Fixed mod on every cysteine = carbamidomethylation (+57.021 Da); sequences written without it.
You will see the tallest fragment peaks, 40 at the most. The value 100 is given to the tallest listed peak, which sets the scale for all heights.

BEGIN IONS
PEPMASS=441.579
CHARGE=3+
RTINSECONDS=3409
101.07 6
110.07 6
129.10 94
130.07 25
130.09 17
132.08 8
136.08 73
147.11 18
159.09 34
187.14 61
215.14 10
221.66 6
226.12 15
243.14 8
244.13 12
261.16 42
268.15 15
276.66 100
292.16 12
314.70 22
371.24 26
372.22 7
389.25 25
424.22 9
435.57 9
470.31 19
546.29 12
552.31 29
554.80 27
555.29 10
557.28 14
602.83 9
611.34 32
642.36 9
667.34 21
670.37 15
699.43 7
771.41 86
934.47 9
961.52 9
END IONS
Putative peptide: TLRVWDYKNK (99%)
Modifications: none | Chemical formula: C61H95N17O16 | Bonds covered: 9 of 9 | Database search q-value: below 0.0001 | Protein: Platelet-activating factor acetylhydrolase IB subunit beta (PAFAH1B1, P43034) | Location: 361-370 | Protein's organism: Homo sapiens | Measured neutral mass: 1321.715 Da
Peak labels: y1 +K 147.11; y2 +N 261.16; y3 +K 389.25; y4 +Y 552.31; y4++ 276.66; y5 +D 667.34; y8++ +RVW 554.80; y9++ +L 611.34; b2 +TL 215.14; b3 +R 371.24; b4 +V 470.31; b6 +WD 771.41; b7 +Y 934.47; y1-H2O 129.10; y1-NH3 130.09; y2-H2O 243.14; y2-NH3 244.13; y3-NH3 372.22; y4-NH3++ 268.15; y8-NH3++ 546.29; y9-NH3++ 602.83; a2 187.14; prec-H2O+++ 435.57; int YK 292.16; int RVWD 557.28; Imm-Y 136.08; Imm-W 159.09

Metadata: The sample was taken from Homo sapiens. The sample: material: brain; extract: sarkosyl-insoluble fraction; clinical group: Parkinson's disease; method: label-free LC-MS/MS, Q Exactive Plus. The protease here was trypsin. Fragmented using HCD.